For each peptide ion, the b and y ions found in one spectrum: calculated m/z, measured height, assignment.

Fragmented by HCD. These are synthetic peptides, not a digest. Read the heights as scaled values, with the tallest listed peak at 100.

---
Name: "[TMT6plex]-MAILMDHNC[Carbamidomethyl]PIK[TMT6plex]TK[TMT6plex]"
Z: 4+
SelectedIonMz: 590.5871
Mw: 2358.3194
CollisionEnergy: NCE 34
peakList:
- [348.911, 2, "y5^3"]
- [361.211, 4, "b1"]
- [376.276, 14, "y1"]
- [417.794, 7, "y3^2"]
- [432.248, 8, "b2"]
- [474.336, 7, "y4^2"]
- [477.323, 8, "y2"]
- [485.955, 28, "y8^3"]
- [521.275, 26, "b7^2"]
- [522.863, 100, "y5^2"]
- [524.297, 7, "y9^3"]
- [545.332, 24, "b3"]
- [567.978, 2, "y10^3"]
- [578.296, 36, "b8^2"]
- [602.878, 74, "y6^2"]
- [605.672, 3, "y11^3"]
- [643.367, 3, "y12^3"]
- [658.416, 20, "b4"]
- [659.899, 68, "y7^2"]
- [728.429, 12, "y8^2"]
- [785.942, 9, "y9^2"]
- [789.456, 6, "b5"]
- [834.581, 2, "y3"]
- [851.463, 5, "y10^2"]
- [904.483, 32, "b6"]
- [908.005, 2, "y11^2"]

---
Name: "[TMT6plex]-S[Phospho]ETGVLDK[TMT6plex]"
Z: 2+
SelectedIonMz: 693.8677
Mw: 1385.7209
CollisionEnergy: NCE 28
peakList:
- [376.276, 100, "y1"]
- [397.169, 26, "b1"]
- [491.303, 20, "y2"]
- [526.211, 8, "b2"]
- [604.387, 26, "y3"]
- [627.259, 5, "b3"]
- [684.280, 3, "b4"]
- [703.455, 6, "y4"]
- [760.477, 20, "y5"]
- [783.349, 13, "b5"]
- [861.524, 16, "y6"]
- [896.433, 8, "b6"]
- [990.567, 17, "y7"]
- [1011.460, 20, "b7"]

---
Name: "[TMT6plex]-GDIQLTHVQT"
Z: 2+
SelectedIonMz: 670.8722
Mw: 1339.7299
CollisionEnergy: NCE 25
peakList:
- [248.124, 9, "y2"]
- [347.193, 6, "y3"]
- [402.219, 6, "b2"]
- [484.251, 11, "y4"]
- [497.780, 84, "b7^2"]
- [515.303, 1, "b3"]
- [547.314, 95, "b8^2"]
- [585.299, 5, "y5"]
- [611.343, 100, "b9^2"]
- [643.361, 5, "b4"]
- [698.383, 1, "y6"]
- [756.445, 10, "b5"]
- [857.493, 20, "b6"]
- [939.526, 2, "y8"]
- [994.552, 8, "b7"]
- [1093.620, 7, "b8"]

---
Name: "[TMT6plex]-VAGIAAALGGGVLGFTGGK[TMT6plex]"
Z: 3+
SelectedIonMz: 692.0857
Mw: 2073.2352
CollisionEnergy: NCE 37
peakList:
- [329.239, 3, "b1"]
- [376.276, 34, "y1"]
- [400.276, 4, "b2"]
- [433.297, 24, "y2"]
- [457.297, 5, "b3"]
- [490.319, 61, "y3"]
- [570.381, 15, "b4"]
- [591.366, 61, "y4"]
- [641.418, 33, "b5"]
- [712.456, 38, "b6"]
- [738.435, 26, "y5"]
- [783.493, 100, "b7"]
- [795.456, 89, "y6"]
- [896.577, 22, "b8"]
- [908.540, 41, "y7"]
- [953.598, 9, "b9"]
- [1010.620, 10, "b10"]
- [1067.641, 40, "b11"]
- [1121.652, 4, "y10"]
- [1166.709, 16, "b12"]
- [1178.673, 6, "y11"]

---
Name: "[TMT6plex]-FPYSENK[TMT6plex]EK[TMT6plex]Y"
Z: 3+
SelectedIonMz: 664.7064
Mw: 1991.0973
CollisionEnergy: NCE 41
peakList:
- [377.239, 100, "b1"]
- [474.291, 7, "b2"]
- [513.323, 4, "y4^2"]
- [539.339, 37, "y2"]
- [570.345, 12, "y5^2"]
- [634.866, 7, "y6^2"]
- [637.355, 10, "b3"]
- [662.869, 5, "b7^2"]
- [668.382, 26, "y3"]
- [678.382, 24, "y7^2"]
- [724.387, 9, "b4"]
- [759.914, 19, "y8^2"]
- [808.440, 80, "y9^2"]
- [853.429, 9, "b5"]
- [967.472, 8, "b6"]
- [1025.640, 5, "y4"]
- [1268.725, 4, "y6"]
- [1355.757, 10, "y7"]
- [1518.820, 6, "y8"]

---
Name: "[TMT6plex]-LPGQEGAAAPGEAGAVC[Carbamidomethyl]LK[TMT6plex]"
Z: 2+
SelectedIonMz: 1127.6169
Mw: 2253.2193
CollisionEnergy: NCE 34
peakList:
- [343.254, 82, "b1"]
- [376.276, 25, "y1"]
- [489.360, 14, "y2"]
- [497.328, 4, "b3"]
- [615.839, 4, "y10^2"]
- [625.387, 8, "b4"]
- [649.390, 30, "y3"]
- [748.459, 14, "y4"]
- [754.430, 14, "b5"]
- [811.451, 7, "b6"]
- [819.496, 3, "y5"]
- [876.517, 15, "y6"]
- [882.488, 16, "b7"]
- [947.555, 17, "y7"]
- [953.525, 29, "b8"]
- [956.493, 36, "y18^2"]
- [1024.562, 53, "b9"]
- [1076.597, 4, "y8"]
- [1133.619, 4, "y9"]
- [1230.671, 100, "y10"]
- [1301.708, 27, "y11"]
- [1307.679, 7, "b12"]
- [1372.746, 13, "y12"]
- [1378.716, 6, "b13"]
- [1443.783, 3, "y13"]
- [1500.804, 12, "y14"]
- [1506.775, 4, "b15"]
- [1605.843, 3, "b16"]
- [1629.847, 4, "y15"]
- [1765.874, 2, "b17"]
- [1911.980, 9, "y18"]

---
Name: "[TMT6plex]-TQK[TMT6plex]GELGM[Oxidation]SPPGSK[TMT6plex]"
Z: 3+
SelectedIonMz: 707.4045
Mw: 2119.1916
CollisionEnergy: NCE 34
peakList:
- [309.195, 21, "y4^2"]
- [331.218, 7, "b1"]
- [357.721, 100, "y5^2"]
- [376.276, 11, "y1"]
- [401.237, 4, "y6^2"]
- [408.771, 7, "b3^2"]
- [437.282, 4, "b4^2"]
- [459.276, 4, "b2"]
- [463.308, 6, "y2"]
- [501.803, 43, "b5^2"]
- [520.329, 14, "y3"]
- [558.345, 23, "b6^2"]
- [586.856, 31, "b7^2"]
- [617.382, 68, "y4"]
- [660.373, 24, "b8^2"]
- [703.889, 33, "b9^2"]
- [714.435, 86, "y5"]
- [752.416, 2, "b10^2"]
- [801.467, 17, "y6"]
- [816.534, 1, "b3"]
- [872.969, 1, "b13^2"]
- [1002.598, 3, "b5"]
- [1005.524, 2, "y8"]
- [1115.682, 2, "b6"]
- [1118.608, 1, "y9"]
- [1172.704, 3, "b7"]
- [1406.771, 1, "b9"]

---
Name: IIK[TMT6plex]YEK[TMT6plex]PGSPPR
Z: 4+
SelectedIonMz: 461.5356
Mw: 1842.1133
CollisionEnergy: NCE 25
peakList:
- [175.119, 3, "y1"]
- [227.175, 7, "b2"]
- [292.720, 11, "b3^2"]
- [305.669, 19, "y6^2"]
- [369.224, 3, "y3"]
- [411.937, 3, "b6^3"]
- [438.773, 2, "b5^2"]
- [456.257, 3, "y4"]
- [484.298, 48, "y7^2"]
- [513.278, 5, "y5"]
- [539.656, 100, "y10^3"]
- [548.819, 20, "y8^2"]
- [577.350, 11, "y11^3"]
- [584.433, 8, "b3"]
- [610.331, 31, "y6"]
- [617.402, 22, "b6^2"]
- [630.351, 26, "y9^2"]

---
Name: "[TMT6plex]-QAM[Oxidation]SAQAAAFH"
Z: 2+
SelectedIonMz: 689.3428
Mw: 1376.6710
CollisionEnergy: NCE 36
peakList:
- [156.077, 100, "y1"]
- [303.145, 31, "y2"]
- [358.229, 9, "b1"]
- [374.182, 9, "y3"]
- [429.266, 8, "b2"]
- [445.219, 4, "y4"]
- [516.257, 3, "y5"]
- [576.301, 5, "b3"]
- [663.333, 5, "b4"]
- [715.352, 1, "y7"]
- [734.370, 10, "b5"]
- [802.384, 1, "y8"]
- [862.429, 8, "b6"]
- [933.466, 7, "b7"]
- [1004.503, 8, "b8"]
- [1075.540, 9, "b9"]
- [1222.609, 2, "b10"]